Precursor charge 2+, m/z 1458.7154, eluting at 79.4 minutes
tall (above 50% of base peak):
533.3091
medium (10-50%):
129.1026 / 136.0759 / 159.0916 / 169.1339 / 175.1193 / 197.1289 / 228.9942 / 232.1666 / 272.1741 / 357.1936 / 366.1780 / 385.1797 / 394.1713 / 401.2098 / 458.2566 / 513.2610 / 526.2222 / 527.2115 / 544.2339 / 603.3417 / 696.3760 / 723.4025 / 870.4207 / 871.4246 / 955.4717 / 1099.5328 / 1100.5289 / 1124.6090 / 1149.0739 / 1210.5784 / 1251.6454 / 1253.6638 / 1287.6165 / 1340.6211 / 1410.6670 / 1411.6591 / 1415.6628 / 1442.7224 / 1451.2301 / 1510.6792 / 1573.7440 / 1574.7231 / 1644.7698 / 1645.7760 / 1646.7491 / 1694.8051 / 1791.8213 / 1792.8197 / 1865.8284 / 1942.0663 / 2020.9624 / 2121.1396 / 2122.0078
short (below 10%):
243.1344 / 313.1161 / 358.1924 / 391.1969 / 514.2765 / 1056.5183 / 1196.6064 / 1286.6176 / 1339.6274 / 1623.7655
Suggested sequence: WIGMPVITNLFAYAENTNYDVLSER
Confidence: fairly confident, 90%
PTMs: none
Theoretical neutral mass: 2915.4164 Da
Explained intensity: 27%
Backbone bonds with an ion: 10 of 24
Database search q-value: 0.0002
Measured neutral mass: 2915.416 Da
Matched peaks: {"175.1193": "y1", "391.1969": "y3", "603.3417": "y5", "1210.5784": "y10", "1339.6274": "y11", "1410.6670": "y12", "1573.7440": "y13", "1644.7698": "y14", "1791.8213": "y15", "357.1936": "b3", "272.1741": "a2", "136.0759": "imm. Y", "159.0916": "imm. W", "1340.6211": "y11 isotope", "1411.6591": "y12 isotope", "1792.8197": "y15 isotope"}

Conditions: The sample: organism: Metallosphaera javensis; material: whole cells; treatment: none (host monoculture). Cleaved with trypsin. Tandem mass spectra were obtained on Orbitrap Exploris 480 by means of HCD fragmentation.